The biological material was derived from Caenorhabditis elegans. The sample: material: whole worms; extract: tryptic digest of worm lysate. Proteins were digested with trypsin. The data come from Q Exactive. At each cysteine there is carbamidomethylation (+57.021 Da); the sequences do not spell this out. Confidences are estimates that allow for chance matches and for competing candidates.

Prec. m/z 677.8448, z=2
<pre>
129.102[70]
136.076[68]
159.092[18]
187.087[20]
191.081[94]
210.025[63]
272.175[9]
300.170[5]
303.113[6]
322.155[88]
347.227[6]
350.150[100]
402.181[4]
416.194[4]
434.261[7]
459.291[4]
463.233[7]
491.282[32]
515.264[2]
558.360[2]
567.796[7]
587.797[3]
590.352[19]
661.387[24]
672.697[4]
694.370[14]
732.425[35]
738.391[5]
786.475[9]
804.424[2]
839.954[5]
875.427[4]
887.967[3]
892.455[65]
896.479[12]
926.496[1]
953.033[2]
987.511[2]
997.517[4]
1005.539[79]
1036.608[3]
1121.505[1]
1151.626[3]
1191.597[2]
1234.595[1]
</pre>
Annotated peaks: 129.102 [y1-H2O]; 136.076 [Imm-Y]; 159.092 [Imm-W]; 272.175 [int(WL-CO)]; 300.170 [int(WL)]; 303.113 [int(CAA)]; 322.155 [a2]; 347.227 [y3]; 350.150 [b2]; 402.181 [int(CAAV)]; 416.194 [int(LCAA)]; 434.261 [y4]; 463.233 [b3]; 491.282 [y5]; 587.797 [y11-NH3^2]; 590.352 [y6]; 661.387 [y7]; 732.425 [y8]; 875.427 [y9-NH3]; 892.455 [y9]; 1005.539 [y10]
Possible sequences:
1) YWLCAAVGSSIK - 99%
Modified residues: only the fixed ones
Formula: C62H95N15O17S
Calculated mass: 1353.6751 Da
Backbone bonds with an ion: 8 of 11
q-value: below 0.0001
Organism: Caenorhabditis elegans
Neutral mass: 1353.675 Da
Order not fixed by the main ion series: Y1-W2, S10-K12
Probably co-isolated: KIIADNNLDHIVEVIQAK (3+, m/z 678.38): 459.291 [y4]; 558.360 [y5]; 786.475 [y7]; 1036.608 [y9]